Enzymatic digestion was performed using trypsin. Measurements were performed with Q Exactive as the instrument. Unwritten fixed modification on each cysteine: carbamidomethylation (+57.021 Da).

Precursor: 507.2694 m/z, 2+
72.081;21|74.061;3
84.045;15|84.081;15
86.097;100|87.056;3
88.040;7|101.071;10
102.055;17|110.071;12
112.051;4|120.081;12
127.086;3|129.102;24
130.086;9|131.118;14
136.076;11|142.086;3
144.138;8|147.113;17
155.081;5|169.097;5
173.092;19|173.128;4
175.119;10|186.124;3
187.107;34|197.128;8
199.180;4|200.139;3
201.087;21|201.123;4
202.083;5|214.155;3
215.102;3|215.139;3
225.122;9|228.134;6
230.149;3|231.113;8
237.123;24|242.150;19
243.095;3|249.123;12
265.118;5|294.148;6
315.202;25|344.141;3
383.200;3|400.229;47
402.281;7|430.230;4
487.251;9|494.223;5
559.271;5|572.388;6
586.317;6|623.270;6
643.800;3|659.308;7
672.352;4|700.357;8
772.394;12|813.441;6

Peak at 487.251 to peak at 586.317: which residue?
The match is valine (V): gap 99.066, residue mass 99.068.

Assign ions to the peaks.
72.081: immonium V, 84.045: immonium E-H2O, 84.081: immonium K-NH3, 86.097: immonium L/I, 87.056: immonium N, 88.040: immonium D, 102.055: immonium E, 129.102: y1-H2O, 130.086: y1-NH3, 147.113: y1, 173.092: a2, 200.139: y2-H2O, 201.087: b2, 201.123: y2-NH3, 315.202: y3, 430.230: y4, 487.251: y5, 586.317: y6, 700.357: y7, 813.441: y8

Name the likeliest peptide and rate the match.
AELNVGDPAK [confident, 99%]

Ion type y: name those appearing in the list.
y1, y3, y4, y5, y6, y7 and y8.

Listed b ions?
b2.

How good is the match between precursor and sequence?
The m/z should be 507.2667 in theory, so the error is +5.2 ppm.